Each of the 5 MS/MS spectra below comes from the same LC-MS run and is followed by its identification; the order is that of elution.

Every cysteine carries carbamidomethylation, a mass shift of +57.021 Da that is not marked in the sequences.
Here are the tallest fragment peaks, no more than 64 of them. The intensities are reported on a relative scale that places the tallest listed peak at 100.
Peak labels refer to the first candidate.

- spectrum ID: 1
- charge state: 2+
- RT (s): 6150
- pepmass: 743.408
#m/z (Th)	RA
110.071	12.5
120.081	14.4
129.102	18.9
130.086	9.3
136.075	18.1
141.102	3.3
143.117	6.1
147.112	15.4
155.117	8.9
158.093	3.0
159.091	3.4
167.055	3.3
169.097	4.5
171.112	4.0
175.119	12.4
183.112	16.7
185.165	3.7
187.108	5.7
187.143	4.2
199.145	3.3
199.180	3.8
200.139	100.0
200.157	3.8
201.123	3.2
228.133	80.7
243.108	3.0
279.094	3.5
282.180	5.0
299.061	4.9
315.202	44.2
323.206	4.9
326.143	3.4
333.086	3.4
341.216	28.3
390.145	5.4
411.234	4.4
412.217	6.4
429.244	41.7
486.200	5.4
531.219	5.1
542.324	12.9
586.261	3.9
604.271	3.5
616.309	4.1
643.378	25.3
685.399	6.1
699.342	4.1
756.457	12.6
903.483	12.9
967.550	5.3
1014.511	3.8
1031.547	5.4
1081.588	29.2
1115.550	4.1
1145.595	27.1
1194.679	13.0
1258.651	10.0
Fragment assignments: 147.112 is y1 +K | 315.202 is y3 +PA | 429.244 is y4 +N | 542.324 is y5 +I | 643.378 is y6 +T | 756.457 is y7 +L | 903.483 is y8 +M(+15.99) | 1031.547 is y9 +Q | 1145.595 is y10 +N | 228.133 is b2 +NL | 341.216 is b3 +I | 129.102 is y1-H2O | 130.086 is y1-NH3 | 201.123 is y2-NH3 | 411.234 is y4-H2O | 412.217 is y4-NH3 | 967.550 is y9-CH4SO | 1014.511 is y9-NH3 | 1081.588 is y10-CH4SO | 1194.679 is y11-CH4SO | 323.206 is b3-H2O | 200.139 is a2 | 141.102 is internal PA-CO | 169.097 is internal PA | 243.108 is internal NQ | 390.145 is internal NQM(+15.99)
Peptide call: NLINQM(+15.99)LTINPAK - 99%

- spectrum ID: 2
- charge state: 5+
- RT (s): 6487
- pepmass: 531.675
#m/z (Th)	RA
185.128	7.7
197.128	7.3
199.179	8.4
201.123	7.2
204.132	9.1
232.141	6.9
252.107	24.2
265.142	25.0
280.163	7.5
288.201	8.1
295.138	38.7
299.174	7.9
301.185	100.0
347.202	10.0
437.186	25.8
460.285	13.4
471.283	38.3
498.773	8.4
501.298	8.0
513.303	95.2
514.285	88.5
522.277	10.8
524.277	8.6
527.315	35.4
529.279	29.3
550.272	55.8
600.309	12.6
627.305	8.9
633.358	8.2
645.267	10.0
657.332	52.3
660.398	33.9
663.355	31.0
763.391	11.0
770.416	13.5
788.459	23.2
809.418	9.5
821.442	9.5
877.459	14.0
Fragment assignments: 347.202 is y3 +ATR | 460.285 is y4 +L | 660.398 is y6 +SL | 788.459 is y7 +Q | 498.773 is y9^2+ +AH | 252.107 is b2 +NH | 437.186 is b4 +QG | 550.272 is b5 +L | 663.355 is b6 +L | 522.277 is a5
Peptide call: NHQGLLLM(+15.99)DTTFRDAHQSLLATR - 90%

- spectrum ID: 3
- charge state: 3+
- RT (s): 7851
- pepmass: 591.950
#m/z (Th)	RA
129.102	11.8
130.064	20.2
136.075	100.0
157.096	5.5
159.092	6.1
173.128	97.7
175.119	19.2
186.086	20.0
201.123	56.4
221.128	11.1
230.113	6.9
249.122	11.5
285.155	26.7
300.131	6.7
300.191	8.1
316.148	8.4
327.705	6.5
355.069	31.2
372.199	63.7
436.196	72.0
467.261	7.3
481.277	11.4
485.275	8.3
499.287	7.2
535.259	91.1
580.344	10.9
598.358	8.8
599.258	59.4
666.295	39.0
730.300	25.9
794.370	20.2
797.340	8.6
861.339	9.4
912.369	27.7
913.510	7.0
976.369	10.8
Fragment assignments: 175.119 is y1 +R | 436.196 is y4 +GGM(+15.99) | 599.258 is y5 +Y | 300.131 is y5^2+ | 730.300 is y6 +M | 861.339 is y7 +M | 976.369 is y8 +D | 201.123 is b2 +TV | 300.191 is b3 +V | 485.275 is b5 +GQ | 598.358 is b6 +I | 913.510 is b9 +TVD | 372.199 is y4-CH4SO | 535.259 is y5-CH4SO | 797.340 is y7-CH4SO | 912.369 is y8-CH4SO | 467.261 is b5-H2O | 580.344 is b6-H2O | 173.128 is a2 | 129.102 is internal VG-CO | 157.096 is internal VG | 186.086 is internal GQ | 285.155 is internal VGQ | 316.148 is internal TVD | 136.075 is Y immonium
Peptide call: TVVGQITVDMMYGGM(+15.99)R - 99%

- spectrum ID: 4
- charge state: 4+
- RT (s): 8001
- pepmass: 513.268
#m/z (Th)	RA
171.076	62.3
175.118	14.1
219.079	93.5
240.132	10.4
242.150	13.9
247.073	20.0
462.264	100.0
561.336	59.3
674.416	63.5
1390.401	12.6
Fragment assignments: 175.118 is y1 +R | 462.264 is y4 +SSL | 561.336 is y5 +V | 674.416 is y6 +L | 247.073 is b2 +DM | 219.079 is a2 | 240.132 is internal PAA | 242.150 is internal AGL
Peptide call: DMAGLLKPAACTM(+15.99)LVSSLR - 85%

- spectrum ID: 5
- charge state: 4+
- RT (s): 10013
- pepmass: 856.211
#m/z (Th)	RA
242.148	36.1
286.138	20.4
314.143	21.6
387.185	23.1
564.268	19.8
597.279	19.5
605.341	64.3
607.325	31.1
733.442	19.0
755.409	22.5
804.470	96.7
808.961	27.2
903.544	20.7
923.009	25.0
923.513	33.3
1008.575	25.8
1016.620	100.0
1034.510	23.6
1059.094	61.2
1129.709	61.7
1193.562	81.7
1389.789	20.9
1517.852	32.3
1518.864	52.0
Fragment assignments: 605.341 is y5 | 733.442 is y6 +K | 804.470 is y7 +A | 903.544 is y8 +V | 1016.620 is y9 +L | 1129.709 is y10 +I | 1389.789 is y12 +EM | 1517.852 is y13 +Q | 808.961 is y14^2+ +V | 923.009 is y16^2+ +DL | 242.148 is b2 +LQ | 607.325 is b5 +VEH | 1193.562 is b10 | 597.279 is b10^2+ | 286.138 is internal GLD | 387.185 is internal TGLD | 923.513 is y16^2+ isotope | 1518.864 is y13 isotope
Peptide call: LQVEHPVTECITGLDLVQEMILVAKGYPLR - 90%

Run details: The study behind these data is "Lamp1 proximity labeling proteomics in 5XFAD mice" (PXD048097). Sample: Mus musculus. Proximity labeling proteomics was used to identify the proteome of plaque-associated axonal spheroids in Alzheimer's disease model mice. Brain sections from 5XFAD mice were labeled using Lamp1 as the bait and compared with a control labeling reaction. Proteins were cut into peptides with trypsin. Fragmentation was carried out by HCD, with Q Exactive as the instrument.